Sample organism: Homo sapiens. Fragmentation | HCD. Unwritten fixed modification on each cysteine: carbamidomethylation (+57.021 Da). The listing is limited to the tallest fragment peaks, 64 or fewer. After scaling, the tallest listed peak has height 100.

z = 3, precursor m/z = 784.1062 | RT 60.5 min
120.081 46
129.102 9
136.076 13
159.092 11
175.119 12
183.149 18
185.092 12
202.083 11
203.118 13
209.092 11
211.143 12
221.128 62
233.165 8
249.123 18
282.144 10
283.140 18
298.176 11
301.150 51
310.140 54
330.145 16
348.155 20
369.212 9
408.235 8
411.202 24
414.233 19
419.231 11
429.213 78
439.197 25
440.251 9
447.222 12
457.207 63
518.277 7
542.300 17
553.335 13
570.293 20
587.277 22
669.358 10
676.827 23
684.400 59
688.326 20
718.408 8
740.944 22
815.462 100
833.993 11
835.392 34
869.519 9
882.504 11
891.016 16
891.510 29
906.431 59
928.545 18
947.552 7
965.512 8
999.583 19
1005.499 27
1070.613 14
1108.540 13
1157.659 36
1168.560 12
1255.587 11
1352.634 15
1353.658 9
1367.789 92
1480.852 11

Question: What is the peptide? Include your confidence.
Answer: [Gln->pyro-Glu]-QPTFINSVLPISAALPSLDQKK, 0.99

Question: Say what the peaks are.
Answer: 718.408: y6; 815.462: y7; 408.235: y7^2+; 928.545: y8; 999.583: y9; 1070.613: y10; 1157.659: y11; 1367.789: y13; 684.400: y13^2+; 740.944: y14^2+; 833.993: y16^2+; 891.016: y17^2+; 947.552: y18^2+; 209.092: b2; 310.140: b3; 457.207: b4; 570.293: b5; 129.102: y1-H2O; 882.504: y17-NH3^2+; 439.197: b4-H2O; 965.512: b9-H2O; 282.144: a3; 429.213: a4; 542.300: a5; 183.149: internal LP-CO; 185.092: internal PS; 202.083: internal NS; 211.143: internal LP; 221.128: internal TF-CO; 249.123: internal TF; 283.140: internal NSV-H2O; 298.176: internal PIS; 301.150: internal NSV; 369.212: internal PISA; 414.233: internal INSV; 440.251: internal PISAA; 553.335: internal PISAAL; 669.358: internal PSLDQK; 120.081: F immonium; 891.510: y17^2+ 13C

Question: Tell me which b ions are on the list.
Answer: b2, b3, b4 and b5.

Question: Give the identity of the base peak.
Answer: m/z 815.462 is identified as y7, representing the last 7 residues (PSLDQKK), charge 1+.

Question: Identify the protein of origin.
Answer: Acetylcholinesterase collagenic tail peptide (COLQ, Q9Y215), residues 23 to 44.

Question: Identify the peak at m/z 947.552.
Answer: m/z: 947.552 | Ion: y18^2+ | Description: the last 18 residues (INSVLPISAALPSLDQKK), charge 2+